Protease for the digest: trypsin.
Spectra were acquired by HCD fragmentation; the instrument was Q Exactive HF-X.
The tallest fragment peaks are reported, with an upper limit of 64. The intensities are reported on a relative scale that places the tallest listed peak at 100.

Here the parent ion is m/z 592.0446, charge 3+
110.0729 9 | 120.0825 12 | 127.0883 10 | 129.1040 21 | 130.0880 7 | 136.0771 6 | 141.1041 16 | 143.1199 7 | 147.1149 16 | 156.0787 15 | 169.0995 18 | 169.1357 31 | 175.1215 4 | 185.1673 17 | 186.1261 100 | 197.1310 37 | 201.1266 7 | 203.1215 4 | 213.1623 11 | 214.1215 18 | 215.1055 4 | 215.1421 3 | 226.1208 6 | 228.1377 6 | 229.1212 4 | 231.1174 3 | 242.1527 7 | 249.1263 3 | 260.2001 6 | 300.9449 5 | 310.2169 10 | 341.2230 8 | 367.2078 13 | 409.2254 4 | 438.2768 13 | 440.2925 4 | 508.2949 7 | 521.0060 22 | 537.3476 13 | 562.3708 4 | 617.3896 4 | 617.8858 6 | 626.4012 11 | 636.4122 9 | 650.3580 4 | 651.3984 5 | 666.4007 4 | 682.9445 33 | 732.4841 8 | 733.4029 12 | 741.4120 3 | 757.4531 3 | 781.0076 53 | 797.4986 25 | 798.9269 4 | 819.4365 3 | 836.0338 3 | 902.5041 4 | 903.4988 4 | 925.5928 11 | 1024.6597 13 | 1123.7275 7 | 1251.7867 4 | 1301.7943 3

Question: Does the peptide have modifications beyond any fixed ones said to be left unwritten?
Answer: No, none.

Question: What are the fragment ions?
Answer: 186.1261 [a2], 781.0076 [y14++], 197.1310 [int. VP], 682.9445 [y12++], 169.1357 [int. VP-CO], 797.4986 [y7], 521.0060 [y14+++], 129.1040 [y1-H2O], 214.1215 [b2], 185.1673 [int. VI-CO], 147.1149 [y1], 537.3476 [int. PVIQV], 1024.6597 [y9], 438.2768 [int. PVIQ], 213.1623 [int. VI], 925.5928 [y8], 626.4012 [y11++], 310.2169 [int. PVI], 636.4122 [int. PVIQVV], 341.2230 [int. VIQ], 732.4841 [y13++], 130.0880 [y1-NH3], 242.1527 [int. IQ], 1123.7275 [y10], 260.2001 [y2], 617.8858 [y11-NH3++], 226.1208 [int. PQ], 228.1377 [int. QV], 1251.7867 [y11], 562.3708 [y10++], 440.2925 [int. VIQV]

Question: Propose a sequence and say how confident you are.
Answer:
1. NVPVIQVVKPQQALIK	99%